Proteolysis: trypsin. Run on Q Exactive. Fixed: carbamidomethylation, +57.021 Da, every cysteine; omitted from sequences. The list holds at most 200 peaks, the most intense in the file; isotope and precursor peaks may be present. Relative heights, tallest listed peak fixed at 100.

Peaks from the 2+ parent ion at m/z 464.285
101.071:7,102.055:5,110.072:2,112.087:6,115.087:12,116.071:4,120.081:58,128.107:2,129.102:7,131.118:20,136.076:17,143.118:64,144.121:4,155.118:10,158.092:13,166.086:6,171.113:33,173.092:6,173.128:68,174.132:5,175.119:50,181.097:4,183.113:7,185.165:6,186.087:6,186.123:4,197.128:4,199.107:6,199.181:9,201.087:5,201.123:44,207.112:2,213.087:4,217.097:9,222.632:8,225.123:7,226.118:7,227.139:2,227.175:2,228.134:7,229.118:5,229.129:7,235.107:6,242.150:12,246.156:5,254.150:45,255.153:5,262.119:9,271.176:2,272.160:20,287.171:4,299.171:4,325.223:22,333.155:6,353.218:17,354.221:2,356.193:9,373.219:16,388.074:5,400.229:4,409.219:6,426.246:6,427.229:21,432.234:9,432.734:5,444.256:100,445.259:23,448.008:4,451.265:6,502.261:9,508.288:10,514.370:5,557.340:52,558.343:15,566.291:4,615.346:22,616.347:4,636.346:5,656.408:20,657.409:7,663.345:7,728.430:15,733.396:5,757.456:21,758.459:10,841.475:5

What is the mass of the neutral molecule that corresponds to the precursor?
Evaluating 2 × (m/z − 1.00728) gives 926.555 Da.

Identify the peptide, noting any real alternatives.
GLTVIPTAR
Estimated probability: 0.99

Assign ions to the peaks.
175.119 y1, 246.156 y2, 444.256 y4, 222.632 y4^2, 557.340 y5, 656.408 y6, 757.456 y7, 171.113 b2, 272.160 b3, 158.092 y1-NH3, 229.129 y2-NH3, 426.246 y4-H2O, 427.229 y4-NH3, 254.150 b3-H2O, 353.218 b4-H2O, 143.118 a2, 173.092 TA internal, 173.128 TV-CO internal, 181.097 PT-H2O internal, 183.113 TV-H2O internal, 199.107 PT internal, 201.123 TV internal, 112.087 immonium R-NH3, 144.121 a2 M+1, 174.132 TV-CO internal M+1, 255.153 b3-H2O M+1, 354.221 b4-H2O M+1, 445.259 y4 M+1, 558.343 y5 M+1, 657.409 y6 M+1, 758.459 y7 M+1

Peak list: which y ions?
y1, y2, y4, y5, y6 and y7.